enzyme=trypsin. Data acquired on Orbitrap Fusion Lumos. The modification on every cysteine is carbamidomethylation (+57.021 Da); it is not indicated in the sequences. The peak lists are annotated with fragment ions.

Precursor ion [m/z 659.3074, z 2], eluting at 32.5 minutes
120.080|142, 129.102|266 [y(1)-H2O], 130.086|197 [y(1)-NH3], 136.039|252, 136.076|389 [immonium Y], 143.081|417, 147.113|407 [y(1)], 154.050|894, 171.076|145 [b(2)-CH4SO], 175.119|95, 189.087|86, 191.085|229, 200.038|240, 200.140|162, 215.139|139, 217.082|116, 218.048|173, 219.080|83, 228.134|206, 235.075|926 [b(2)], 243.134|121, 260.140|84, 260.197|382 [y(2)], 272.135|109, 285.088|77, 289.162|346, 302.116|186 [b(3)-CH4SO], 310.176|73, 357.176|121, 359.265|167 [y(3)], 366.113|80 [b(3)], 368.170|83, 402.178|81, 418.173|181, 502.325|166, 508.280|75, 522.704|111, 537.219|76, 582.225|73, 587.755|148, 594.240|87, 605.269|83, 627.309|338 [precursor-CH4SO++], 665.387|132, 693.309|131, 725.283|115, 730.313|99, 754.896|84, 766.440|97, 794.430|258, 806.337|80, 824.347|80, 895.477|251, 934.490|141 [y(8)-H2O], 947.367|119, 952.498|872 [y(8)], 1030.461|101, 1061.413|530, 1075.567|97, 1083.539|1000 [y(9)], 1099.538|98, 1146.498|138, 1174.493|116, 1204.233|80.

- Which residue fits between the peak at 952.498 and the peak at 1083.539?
  Peak-to-peak difference 131.041; matches methionine (M), residue mass 131.040.

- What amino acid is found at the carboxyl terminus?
  K, lysine.

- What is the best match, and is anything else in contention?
  SM[+15.9949]MATEYEVIK (0.98)

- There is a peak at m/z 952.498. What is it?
  m/z 952.498: y(8), the last 8 residues (ATEYEVIK), charge 1+.